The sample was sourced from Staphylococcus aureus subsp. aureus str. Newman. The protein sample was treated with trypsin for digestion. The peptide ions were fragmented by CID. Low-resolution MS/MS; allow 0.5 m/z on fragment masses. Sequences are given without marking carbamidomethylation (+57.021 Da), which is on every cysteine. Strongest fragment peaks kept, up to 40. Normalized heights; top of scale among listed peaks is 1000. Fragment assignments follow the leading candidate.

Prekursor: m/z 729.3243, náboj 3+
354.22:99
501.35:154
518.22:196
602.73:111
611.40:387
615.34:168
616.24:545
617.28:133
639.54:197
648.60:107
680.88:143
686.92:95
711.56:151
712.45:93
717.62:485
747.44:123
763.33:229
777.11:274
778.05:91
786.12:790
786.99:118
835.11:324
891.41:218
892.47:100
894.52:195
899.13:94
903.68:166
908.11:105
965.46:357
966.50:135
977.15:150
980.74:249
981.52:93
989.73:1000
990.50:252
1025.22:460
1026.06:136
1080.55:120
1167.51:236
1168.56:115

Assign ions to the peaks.
354.22 -> b3-H2O, 518.22 -> y4, 611.40 -> b10++, 615.34 -> y5-H2O, 616.24 -> b5, 617.28 -> b5 isotope, 648.60 -> y11++, 680.88 -> b17+++, 747.44 -> y6, 763.33 -> b6, 786.12 -> y13++, 835.11 -> b14++, 891.41 -> b7, 892.47 -> b7 isotope, 894.52 -> y7 or b15-H2O++, 903.68 -> b15++, 908.11 -> y15++, 965.46 -> y8, 966.50 -> y8 isotope, 977.15 -> b16++, 989.73 -> y16++, 1025.22 -> y17++, 1080.55 -> y9, 1167.51 -> y10, 1168.56 -> y10 isotope

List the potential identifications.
{"HAYEDFKQSDAFNDHFSK": "near certain, 99%"}

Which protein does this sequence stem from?
Signal transduction protein TRAP (traP, Q7A2Q4), residues 124 to 141.